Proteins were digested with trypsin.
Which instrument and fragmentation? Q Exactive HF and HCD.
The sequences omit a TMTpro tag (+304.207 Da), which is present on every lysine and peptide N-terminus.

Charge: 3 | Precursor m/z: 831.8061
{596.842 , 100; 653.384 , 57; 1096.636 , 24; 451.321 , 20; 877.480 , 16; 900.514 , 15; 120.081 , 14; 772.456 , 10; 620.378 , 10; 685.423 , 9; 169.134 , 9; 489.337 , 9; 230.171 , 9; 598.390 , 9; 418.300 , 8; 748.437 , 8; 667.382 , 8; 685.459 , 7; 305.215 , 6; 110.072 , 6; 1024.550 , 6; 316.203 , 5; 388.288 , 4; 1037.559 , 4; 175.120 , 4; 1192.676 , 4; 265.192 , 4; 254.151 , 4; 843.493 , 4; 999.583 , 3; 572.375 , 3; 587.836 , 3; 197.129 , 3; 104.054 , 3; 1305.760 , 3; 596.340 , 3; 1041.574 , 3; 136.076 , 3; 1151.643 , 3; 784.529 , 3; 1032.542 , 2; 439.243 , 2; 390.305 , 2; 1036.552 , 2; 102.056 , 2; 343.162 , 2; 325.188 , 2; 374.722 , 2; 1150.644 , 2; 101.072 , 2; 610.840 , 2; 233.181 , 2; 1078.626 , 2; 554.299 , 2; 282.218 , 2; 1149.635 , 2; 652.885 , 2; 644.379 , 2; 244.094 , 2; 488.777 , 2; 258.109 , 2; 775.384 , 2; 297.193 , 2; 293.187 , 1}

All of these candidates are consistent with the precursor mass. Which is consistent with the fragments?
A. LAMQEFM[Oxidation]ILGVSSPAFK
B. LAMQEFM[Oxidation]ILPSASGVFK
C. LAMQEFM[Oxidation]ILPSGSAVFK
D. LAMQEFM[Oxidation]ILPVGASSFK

Answer: D
Match counts for b and y ions: 9 for A, 10 for B, 10 for C and 14 for D.

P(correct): 0.90
What each peak is:
1096.636	y8
451.321	y1
877.480	b5
900.514	y6
120.081	imm F
772.456	y4
620.378	b3
685.423	y3
169.134	internal-PV-CO
489.337	b2
598.390	y2
418.300	b1
748.437	b4
305.215	whole tag
1024.550	b6
254.151	internal-PVG
843.493	y5
999.583	y7
197.129	internal-PV
104.054	imm M
390.305	a1
102.056	imm E
325.188	internal-PVGA
101.072	imm Q
1078.626	y8-H2O
258.109	internal-QE